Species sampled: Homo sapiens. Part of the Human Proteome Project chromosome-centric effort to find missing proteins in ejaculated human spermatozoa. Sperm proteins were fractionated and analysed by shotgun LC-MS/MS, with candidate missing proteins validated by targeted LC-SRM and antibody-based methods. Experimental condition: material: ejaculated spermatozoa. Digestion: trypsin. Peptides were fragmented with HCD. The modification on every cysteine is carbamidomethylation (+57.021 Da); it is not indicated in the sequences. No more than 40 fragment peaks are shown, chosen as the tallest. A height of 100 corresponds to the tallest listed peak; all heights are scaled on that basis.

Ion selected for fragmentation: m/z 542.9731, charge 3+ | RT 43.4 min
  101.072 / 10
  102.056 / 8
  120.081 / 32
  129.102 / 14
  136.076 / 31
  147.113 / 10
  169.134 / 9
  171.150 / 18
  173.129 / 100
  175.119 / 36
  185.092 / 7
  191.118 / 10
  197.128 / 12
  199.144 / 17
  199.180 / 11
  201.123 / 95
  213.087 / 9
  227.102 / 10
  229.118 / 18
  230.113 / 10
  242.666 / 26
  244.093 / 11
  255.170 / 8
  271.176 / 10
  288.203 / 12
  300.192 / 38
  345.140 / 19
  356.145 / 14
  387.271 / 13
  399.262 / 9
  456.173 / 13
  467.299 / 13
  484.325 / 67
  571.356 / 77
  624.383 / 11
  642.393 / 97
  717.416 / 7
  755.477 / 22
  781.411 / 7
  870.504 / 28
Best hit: SLVVETQDLASPVLR
Probability correct: 99%
Mods: none; Elemental formula: C71H123N19O24; Theoretical neutral mass: 1625.8988 Da; Precursor mass error: -0.8 ppm; Explained intensity: 82%; Protein's organism: Homo sapiens; Precursor neutral mass: 1625.897 Da
Marked peaks: imm(Q) (101.072), imm(E) (102.056), PV-CO internal (169.134), VV-CO internal (171.150), a2 (173.129), y1 (175.119), SP internal (185.092), PV internal (197.128), VV internal (199.144), b2 (201.123), VE internal (229.118), TQ internal (230.113), y4++ (242.666), QD internal (244.093), y2-NH3 (271.176), y2 (288.203), b3 (300.192), TQD internal (345.140), y3 (387.271), b4 (399.262), y4-NH3 (467.299), y4 (484.325), y5 (571.356), y6-H2O (624.383), y6 (642.393), y7 (755.477), y8 (870.504)